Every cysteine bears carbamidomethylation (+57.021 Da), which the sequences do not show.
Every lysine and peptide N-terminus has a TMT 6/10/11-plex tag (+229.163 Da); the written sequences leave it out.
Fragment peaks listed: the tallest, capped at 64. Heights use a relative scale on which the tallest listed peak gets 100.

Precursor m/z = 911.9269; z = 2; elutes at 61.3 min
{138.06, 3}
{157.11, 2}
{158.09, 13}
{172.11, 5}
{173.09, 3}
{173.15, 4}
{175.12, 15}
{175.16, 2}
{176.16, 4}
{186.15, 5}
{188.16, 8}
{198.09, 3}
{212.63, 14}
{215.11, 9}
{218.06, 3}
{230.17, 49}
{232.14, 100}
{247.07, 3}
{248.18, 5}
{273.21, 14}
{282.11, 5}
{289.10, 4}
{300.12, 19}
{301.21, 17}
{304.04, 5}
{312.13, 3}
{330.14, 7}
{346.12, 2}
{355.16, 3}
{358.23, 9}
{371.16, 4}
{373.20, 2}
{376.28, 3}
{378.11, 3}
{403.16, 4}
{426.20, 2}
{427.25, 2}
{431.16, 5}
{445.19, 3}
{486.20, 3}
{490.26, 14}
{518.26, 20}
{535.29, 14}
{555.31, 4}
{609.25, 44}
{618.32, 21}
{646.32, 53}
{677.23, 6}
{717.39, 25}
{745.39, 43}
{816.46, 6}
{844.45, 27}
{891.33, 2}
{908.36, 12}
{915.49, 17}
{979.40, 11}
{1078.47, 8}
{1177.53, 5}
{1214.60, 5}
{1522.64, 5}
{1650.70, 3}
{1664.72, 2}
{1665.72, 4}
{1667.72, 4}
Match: AGCQVVAPSDMMDGR - secure, 99%
Monoisotopic mass: 1821.8375 Da | Mass error: +1.0 ppm | Explained intensity: 84% | From protein: Delta-aminolevulinic acid dehydratase (Alad, P10518) | Location: 160-174 | Species: Mus musculus | Precursor neutral mass: 1821.839 Da | Order not fixed by the main ion series: P8-D10, M11-D13
Identified fragments:
{138.06, 3} "unknown"
{157.11, 2} "y1-H2O+"
{158.09, 13} "y1-NH3+"
{172.11, 5} "unknown"
{173.09, 3} "unknown"
{173.15, 4} "unknown"
{175.12, 15} "y1+"
{175.16, 2} "unknown"
{176.16, 4} "unknown"
{186.15, 5} "unknown"
{188.16, 8} "unknown"
{198.09, 3} "unknown"
{212.63, 14} "unknown"
{215.11, 9} "y2-NH3+"
{218.06, 3} "internal GC"
{230.17, 49} "whole tag"
{232.14, 100} "y2+"
{247.07, 3} "internal DM"
{248.18, 5} "unknown"
{273.21, 14} "a1+"
{282.11, 5} "internal PSD-H2O"
{289.10, 4} "internal CQ"
{300.12, 19} "internal PSD"
{301.21, 17} "b1+"
{304.04, 5} "unknown"
{312.13, 3} "unknown"
{330.14, 7} "y3-NH3+"
{346.12, 2} "internal GCQ"
{355.16, 3} "unknown"
{358.23, 9} "b2+"
{371.16, 4} "internal APSD"
{373.20, 2} "unknown"
{376.28, 3} "unknown"
{378.11, 3} "internal DMM"
{403.16, 4} "unknown"
{426.20, 2} "unknown"
{427.25, 2} "unknown"
{431.16, 5} "internal PSDM"
{445.19, 3} "internal GCQV"
{486.20, 3} "unknown"
{490.26, 14} "a3+"
{518.26, 20} "b3+"
{535.29, 14} "unknown"
{555.31, 4} "unknown"
{609.25, 44} "y5+"
{618.32, 21} "a4+"
{646.32, 53} "b4+"
{677.23, 6} "internal PSDMMD"
{717.39, 25} "a5+"
{745.39, 43} "b5+"
{816.46, 6} "a6+"
{844.45, 27} "b6+"
{891.33, 2} "y8-NH3+"
{908.36, 12} "y8+"
{915.49, 17} "b7+"
{979.40, 11} "y9+"
{1078.47, 8} "y10+"
{1177.53, 5} "y11+"
{1214.60, 5} "b10+"
{1522.64, 5} "y14+"
{1650.70, 3} "unknown"
{1664.72, 2} "unknown"
{1665.72, 4} "unknown"
{1667.72, 4} "unknown"

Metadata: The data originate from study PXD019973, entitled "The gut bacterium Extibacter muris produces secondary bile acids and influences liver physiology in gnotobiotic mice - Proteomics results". The sample comes from Mus musculus. Recorded for this sample: material: liver. The proteins had been digested by trypsin. Instrument = Q Exactive HF.